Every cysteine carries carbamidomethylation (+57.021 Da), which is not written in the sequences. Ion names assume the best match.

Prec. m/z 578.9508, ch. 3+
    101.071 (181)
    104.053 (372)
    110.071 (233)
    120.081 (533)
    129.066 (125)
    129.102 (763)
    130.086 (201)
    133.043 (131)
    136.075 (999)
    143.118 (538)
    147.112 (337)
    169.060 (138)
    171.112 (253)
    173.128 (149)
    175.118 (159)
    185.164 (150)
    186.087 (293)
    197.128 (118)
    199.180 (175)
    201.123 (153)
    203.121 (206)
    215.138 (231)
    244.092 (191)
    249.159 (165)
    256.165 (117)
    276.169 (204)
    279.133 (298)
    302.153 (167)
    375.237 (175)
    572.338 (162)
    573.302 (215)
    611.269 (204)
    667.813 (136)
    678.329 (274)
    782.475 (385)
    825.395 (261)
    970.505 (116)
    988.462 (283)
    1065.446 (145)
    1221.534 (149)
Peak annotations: imm. Y (136.075), y1-H2O (129.102), a2 (143.118), imm. M (104.053), y1 (147.112), b2 (171.112), imm. H (110.071), y11++ (611.269), y1-NH3 (130.086), b3 (302.153), y11 (1221.534), y9 (1065.446), y12++ (667.813)
First choice: GLMVIGVDTYHDSAEK
Certainty: highly likely
Modifications: none
Formula: C75H119N19O26S
Monoisotopic mass: 1733.8294 Da
Mass error: +0.7 ppm
Explained intensity: 45%
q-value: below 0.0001
Stretches of unproven order: G1-L2, G6-V7, D8-E15

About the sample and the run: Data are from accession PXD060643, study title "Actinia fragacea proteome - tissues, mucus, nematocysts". In terms of species, the sample is from Actinia fragacea. Sample conditions: material: nematocysts; extract: SDT buffer protein extract, trypsin digest. Proteins were subjected to digestion with trypsin. Acquired on Q Exactive HF.